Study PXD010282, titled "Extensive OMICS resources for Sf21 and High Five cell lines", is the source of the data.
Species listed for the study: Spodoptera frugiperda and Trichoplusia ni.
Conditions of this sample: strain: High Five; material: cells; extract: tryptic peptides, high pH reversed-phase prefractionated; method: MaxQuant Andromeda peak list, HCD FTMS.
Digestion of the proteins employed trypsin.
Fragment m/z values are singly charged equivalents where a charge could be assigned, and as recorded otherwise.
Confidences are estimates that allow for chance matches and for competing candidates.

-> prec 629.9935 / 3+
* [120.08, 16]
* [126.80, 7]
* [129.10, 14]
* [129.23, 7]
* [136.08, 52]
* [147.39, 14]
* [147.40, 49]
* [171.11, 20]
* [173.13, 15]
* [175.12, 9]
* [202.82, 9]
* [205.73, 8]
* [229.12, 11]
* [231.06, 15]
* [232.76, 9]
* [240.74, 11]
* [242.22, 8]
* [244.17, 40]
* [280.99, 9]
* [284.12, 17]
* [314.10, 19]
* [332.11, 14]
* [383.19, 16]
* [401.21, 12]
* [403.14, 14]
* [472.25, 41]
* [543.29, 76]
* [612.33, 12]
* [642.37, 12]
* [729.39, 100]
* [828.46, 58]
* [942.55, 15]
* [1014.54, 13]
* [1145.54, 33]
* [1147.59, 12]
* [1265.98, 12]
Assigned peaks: 175.12: y1 +R, 401.21: y3 +PE, 472.25: y4 +A, 543.29: y5 +A, 642.37: y6 +V, 729.39: y7 +S, 828.46: y8 +V, 231.06: b2 +DD, 332.11: b3 +T, 314.10: b3-H2O, 171.11: internal-VA
Match: DDTVSSTLQIVSVAAPER
How sure: high, 99%
Chemical formula: C79H134N22O31
Share of listed intensity explained: 47%
Backbone bonds with an ion: 9 of 17
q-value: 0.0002
Precursor neutral mass: 1886.959 Da
Order taken from the database: V4-I10, P16-E17